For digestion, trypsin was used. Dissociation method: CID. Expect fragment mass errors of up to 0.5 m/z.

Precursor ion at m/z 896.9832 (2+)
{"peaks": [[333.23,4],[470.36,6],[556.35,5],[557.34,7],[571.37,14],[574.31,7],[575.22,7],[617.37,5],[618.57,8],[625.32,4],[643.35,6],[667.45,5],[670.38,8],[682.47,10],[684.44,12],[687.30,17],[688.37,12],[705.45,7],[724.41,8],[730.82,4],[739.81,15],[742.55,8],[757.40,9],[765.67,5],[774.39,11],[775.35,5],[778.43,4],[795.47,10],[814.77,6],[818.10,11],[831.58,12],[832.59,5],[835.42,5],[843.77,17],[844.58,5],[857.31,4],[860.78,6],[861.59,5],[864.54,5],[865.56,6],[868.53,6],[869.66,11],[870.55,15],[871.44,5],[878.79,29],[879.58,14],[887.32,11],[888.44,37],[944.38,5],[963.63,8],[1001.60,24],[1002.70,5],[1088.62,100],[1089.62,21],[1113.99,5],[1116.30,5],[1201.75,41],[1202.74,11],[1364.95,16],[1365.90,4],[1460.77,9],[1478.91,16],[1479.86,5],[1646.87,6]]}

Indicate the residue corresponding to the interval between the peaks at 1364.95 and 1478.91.
The match is asparagine (N): gap 113.96, residue mass 114.04.

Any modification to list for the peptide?
None to report.

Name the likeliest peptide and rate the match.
{"GTGVNYISLGFLTHSVK": 0.99}

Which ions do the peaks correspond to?
- y3, 333.23
- y4, 470.36
- y5, 571.37
- b6-H2O, 574.31
- b6-NH3, 575.22
- y6-NH3, 667.45
- y6, 684.44
- b7-H2O, 687.30
- b7, 705.45
- y13^2, 739.81
- b8-H2O, 774.39
- y15^2, 818.10
- y7, 831.58
- y7 M+1, 832.59
- y16^2, 868.53
- y8-H2O, 870.55
- b10-H2O, 944.38
- y9, 1001.60
- y9 M+1, 1002.70
- y10, 1088.62
- y10 M+1, 1089.62
- y11, 1201.75
- y11 M+1, 1202.74
- y12, 1364.95
- y12 M+1, 1365.90
- b14, 1460.77
- y13, 1478.91
- y13 M+1, 1479.86
- b16, 1646.87

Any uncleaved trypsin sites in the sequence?
Zero missed sites.

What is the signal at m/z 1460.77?
m/z 1460.77 is identified as b14, representing the first 14 residues (GTGVNYISLGFLTH), charge 1+.

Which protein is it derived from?
Probable nicotinate-nucleotide pyrophosphorylase [carboxylating] (nadC, P39666), residues 250 to 266.